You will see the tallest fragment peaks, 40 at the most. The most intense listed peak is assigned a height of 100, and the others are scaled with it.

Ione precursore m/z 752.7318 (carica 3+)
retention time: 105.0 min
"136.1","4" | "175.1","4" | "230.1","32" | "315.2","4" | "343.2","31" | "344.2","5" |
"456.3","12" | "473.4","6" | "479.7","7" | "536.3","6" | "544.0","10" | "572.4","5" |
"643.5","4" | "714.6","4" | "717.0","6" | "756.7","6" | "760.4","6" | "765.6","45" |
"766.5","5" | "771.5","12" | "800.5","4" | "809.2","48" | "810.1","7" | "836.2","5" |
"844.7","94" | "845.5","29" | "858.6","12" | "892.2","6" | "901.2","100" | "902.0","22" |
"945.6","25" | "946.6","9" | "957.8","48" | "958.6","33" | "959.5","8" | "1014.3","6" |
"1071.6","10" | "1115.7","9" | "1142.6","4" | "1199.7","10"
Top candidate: DNLLLASPGSSDEALSEILRR (confidence 99%)
Elemental formula: C95H162N28O35
Theoretical neutral mass: 2255.1757 Da
Precursor error: -1.0 ppm
Bonds covered: 10 of 20
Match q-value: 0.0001
Precursor neutral mass: 2255.174 Da
Order not shown by the fragments: G9-D12, E13-R20
What each peak is: 175.1 = y_1 | 230.1 = b_2 | 315.2 = a_3 | 343.2 = b_3 | 456.3 = b_4 | 544.0 = y_9^2+ | 714.6 = y_20^3+ | 717.0 = y_13^2+ | 765.6 = y_14^2+ | 809.2 = y_15^2+ | 844.7 = y_16^2+ | 892.2 = y_17-H2O^2+ | 901.2 = y_17^2+ | 957.8 = y_18^2+ or y_8 | 1014.3 = y_19^2+

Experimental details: The peptides come from proteins digested with trypsin. Spectra from Orbitrap Fusion, fragmentation method HCD. Fragments were measured at unit resolution, so match them within 0.5 m/z.